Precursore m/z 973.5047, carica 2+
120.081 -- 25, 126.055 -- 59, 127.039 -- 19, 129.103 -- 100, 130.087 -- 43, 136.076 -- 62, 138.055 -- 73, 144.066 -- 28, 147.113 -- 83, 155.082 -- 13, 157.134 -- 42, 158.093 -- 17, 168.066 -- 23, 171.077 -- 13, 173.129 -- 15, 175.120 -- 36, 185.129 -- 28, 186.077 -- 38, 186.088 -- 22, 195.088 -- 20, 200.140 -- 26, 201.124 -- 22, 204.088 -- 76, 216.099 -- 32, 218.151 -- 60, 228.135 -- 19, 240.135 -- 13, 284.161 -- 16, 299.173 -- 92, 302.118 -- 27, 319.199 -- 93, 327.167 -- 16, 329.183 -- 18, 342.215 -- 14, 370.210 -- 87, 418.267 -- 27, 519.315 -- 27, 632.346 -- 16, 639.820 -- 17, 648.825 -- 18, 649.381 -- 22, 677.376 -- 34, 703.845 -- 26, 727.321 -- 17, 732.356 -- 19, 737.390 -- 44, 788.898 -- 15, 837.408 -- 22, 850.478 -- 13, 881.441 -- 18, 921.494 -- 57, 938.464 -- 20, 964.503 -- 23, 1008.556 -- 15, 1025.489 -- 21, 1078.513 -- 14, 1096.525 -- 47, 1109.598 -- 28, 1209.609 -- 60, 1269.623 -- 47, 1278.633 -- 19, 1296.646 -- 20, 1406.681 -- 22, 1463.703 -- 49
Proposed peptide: AINALGHC(cam)TSAISMTVTAK (prob. 99%)
Mods: carbamidomethylation on C8; Formula: C81H140N24O27S2; Monoisotopic mass: 1944.9761 Da; Mass error: +9.6 ppm; Backbone bonds with an ion: 17 of 18; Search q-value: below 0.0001; Neutral mass: 1944.995 Da; Order not fixed by the main ion series: A1-I2
Marked peaks: 129.103 (y1-H2O), 130.087 (y1-NH3), 147.113 (y1), 157.134 (a2), 158.093 (NA-CO internal), 185.129 (b2), 186.088 (NA internal), 195.088 (GH internal), 200.140 (y2-H2O), 201.124 (y2-NH3), 218.151 (y2), 228.135 (IN internal), 299.173 (b3), 319.199 (y3), 342.215 (a4), 370.210 (b4), 418.267 (y4), 519.315 (y5), 632.346 (y6-H2O), 639.820 (b13-H2O++), 648.825 (b13++), 649.381 (a7), 677.376 (b7), 703.845 (y13++), 732.356 (y14++), 737.390 (y7), 788.898 (y15++), 837.408 (b8), 850.478 (y8), 881.441 (y17++), 938.464 (b9), 964.503 (precursor-H2O++), 1025.489 (b10), 1078.513 (b11-H2O), 1096.525 (b11), 1109.598 (y11), 1209.609 (b12), 1269.623 (y12), 1278.633 (b13-H2O), 1296.646 (b13), 1406.681 (y13), 1463.703 (y14)

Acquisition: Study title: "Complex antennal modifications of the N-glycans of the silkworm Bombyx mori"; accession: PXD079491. Organism(s): Bombyx mori. The sample: extract: HILIC glycopeptide enrichment, trypsin in-solution digest. Proteins were digested with trypsin. Acquisition details: instrument Q Exactive HF, fragmentation HCD.